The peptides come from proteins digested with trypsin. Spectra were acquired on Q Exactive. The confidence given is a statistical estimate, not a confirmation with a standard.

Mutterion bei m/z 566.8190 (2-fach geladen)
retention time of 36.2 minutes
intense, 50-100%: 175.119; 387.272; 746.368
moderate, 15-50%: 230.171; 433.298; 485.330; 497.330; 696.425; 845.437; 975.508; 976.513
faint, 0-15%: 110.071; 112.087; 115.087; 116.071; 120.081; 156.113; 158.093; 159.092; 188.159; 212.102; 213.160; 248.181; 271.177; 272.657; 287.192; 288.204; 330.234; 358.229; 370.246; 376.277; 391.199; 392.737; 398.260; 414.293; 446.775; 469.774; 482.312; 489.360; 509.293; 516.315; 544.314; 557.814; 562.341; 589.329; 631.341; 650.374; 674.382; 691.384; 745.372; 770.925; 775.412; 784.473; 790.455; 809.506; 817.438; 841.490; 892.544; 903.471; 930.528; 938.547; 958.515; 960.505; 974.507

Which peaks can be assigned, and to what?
[(175.119, "y1"), (288.204, "y2"), (387.272, "y3"), (589.329, "y5"), (775.412, "y6"), (287.192, "b1"), (358.229, "b2"), (544.314, "b3"), (631.341, "b4"), (746.368, "b5"), (845.437, "b6"), (958.515, "b7"), (158.093, "y1-NH3"), (271.177, "y2-NH3"), (370.246, "y3-NH3"), (330.234, "a2"), (516.315, "a3"), (817.438, "a6"), (930.528, "a7"), (557.814, "precursor-H2O++"), (213.160, "VL internal"), (112.087, "imm(R-NH3)"), (159.092, "imm(W)"), (230.171, "whole tag")]

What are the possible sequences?
(tmt)-GAWSN(deam)VLR [0.99]

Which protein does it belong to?
ADP/ATP translocase 1 (Slc25a4, P48962), residues 273 to 280; the same sequence is also encoded elsewhere (other genes: 1).